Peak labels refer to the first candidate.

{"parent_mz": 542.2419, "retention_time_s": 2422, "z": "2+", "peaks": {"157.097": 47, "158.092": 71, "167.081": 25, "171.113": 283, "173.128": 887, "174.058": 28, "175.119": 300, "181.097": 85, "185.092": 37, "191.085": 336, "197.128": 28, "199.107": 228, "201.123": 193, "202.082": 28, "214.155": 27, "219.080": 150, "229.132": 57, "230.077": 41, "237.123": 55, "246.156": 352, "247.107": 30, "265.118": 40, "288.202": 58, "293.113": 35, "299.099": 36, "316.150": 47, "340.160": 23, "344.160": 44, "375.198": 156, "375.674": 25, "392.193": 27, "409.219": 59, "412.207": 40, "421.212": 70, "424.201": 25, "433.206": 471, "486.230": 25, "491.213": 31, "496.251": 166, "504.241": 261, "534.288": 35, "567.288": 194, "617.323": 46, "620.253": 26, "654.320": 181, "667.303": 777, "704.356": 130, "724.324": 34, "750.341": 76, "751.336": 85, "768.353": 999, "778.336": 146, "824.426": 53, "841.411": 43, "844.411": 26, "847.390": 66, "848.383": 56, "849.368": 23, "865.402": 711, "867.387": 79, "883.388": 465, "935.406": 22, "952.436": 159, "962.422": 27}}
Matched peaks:
y1 +R	175.119
y2 +A	246.156
y3 +E	375.198
y4 +E	504.241
y5 +Y	667.303
y6 +T	768.353
y7 +P	865.402
y7++	433.206
y8 +S	952.436
b2 +MS	219.080
y1-NH3	158.092
y2-NH3	229.132
y4-H2O	486.230
y6-H2O	750.341
y6-H2O++	375.674
y7-H2O	847.390
y7-NH3	848.383
y7-H2O++	424.201
y8-NH3	935.406
a2	191.085
int(SP-CO)	157.097
int(SP-H2O)	167.081
int(PT-CO)	171.113
int(PT-H2O)	181.097
int(SP)	185.092
int(PT)	199.107
int(TY-CO)	237.123
int(TY-H2O)	247.107
int(TY)	265.118
int(YE)	293.113
int(PTYE)	491.213
int(PTYEE)	620.253
Top hit: MSPTYEEAR, probability 0.99
Theoretical neutral mass: 1082.4703 Da; Mass error: -0.9 ppm; Intensity explained: 64%; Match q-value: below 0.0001; Source protein: COQ9 C-terminal domain-containing protein (SPO0230, Q5LX28); Protein positions: 1-9; Observed mass: 1082.469 Da

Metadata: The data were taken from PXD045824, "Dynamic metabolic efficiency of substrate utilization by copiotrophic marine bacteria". Species in the dataset: Alteromonas macleodii and Ruegeria pomeroyi DSS-3. Experimental condition: strain: DSS-3; material: cells; medium: glucose + acetate. Digest: trypsin. Mass spectrometer used: Orbitrap Fusion.